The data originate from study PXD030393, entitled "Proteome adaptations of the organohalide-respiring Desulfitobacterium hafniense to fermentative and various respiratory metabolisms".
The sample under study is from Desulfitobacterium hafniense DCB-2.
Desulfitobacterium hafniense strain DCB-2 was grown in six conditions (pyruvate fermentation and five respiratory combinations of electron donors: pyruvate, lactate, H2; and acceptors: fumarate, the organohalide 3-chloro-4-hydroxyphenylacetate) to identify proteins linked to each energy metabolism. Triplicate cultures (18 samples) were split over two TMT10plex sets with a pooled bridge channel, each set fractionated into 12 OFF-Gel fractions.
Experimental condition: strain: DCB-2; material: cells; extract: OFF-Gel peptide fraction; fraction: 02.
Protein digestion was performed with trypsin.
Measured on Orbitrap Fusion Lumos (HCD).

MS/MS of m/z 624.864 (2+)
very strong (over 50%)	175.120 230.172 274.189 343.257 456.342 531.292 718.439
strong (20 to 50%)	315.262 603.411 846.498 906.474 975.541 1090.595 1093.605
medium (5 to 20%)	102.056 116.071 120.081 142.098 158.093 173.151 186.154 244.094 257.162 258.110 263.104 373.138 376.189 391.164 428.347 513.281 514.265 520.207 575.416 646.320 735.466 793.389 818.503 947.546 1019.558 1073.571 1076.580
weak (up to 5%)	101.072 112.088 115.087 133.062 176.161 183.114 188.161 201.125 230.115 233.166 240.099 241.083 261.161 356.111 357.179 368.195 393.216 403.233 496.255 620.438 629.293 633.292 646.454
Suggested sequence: (tmt)-LLFDQEVR - 0.99
Mods: a TMT 6/10/11-plex tag on the N-terminus
Formula: C54[13C]4H94N13[15N]O16
Theoretical neutral mass: 1247.7077 Da
Share of listed intensity explained: 82%
Backbone bonds with an ion: 7 of 7
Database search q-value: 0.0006
Source protein: Urocanate reductase (Dhaf_4309, B8FUP4)
Measured neutral mass: 1247.713 Da
Order not shown by the fragments: none
Assignments:
101.072: Q immonium
102.056: E immonium
112.088: R-NH3 immonium
120.081: F immonium
158.093: y_1-NH3+
175.120: y_1+
230.115: int QE-CO
230.172: tag ion
233.166: int LF-CO
240.099: int QE-H2O
244.094: int DQ
257.162: y_2-NH3+
258.110: int QE
261.161: int LF
263.104: int FD
274.189: y_2+
315.262: a_1+
343.257: b_1+
357.179: int QEV
373.138: int DQE
376.189: int LFD
391.164: int FDQ
403.233: y_3+
428.347: a_2+
456.342: b_2+
513.281: y_4-H2O+
514.265: y_4-NH3+
520.207: int FDQE
531.292: y_4+
575.416: a_3+
603.411: b_3+
629.293: y_5-NH3+
646.320: y_5+
718.439: b_4+
793.389: y_6+
818.503: a_5+
846.498: b_5+
906.474: y_7+
947.546: a_6+
975.541: b_6+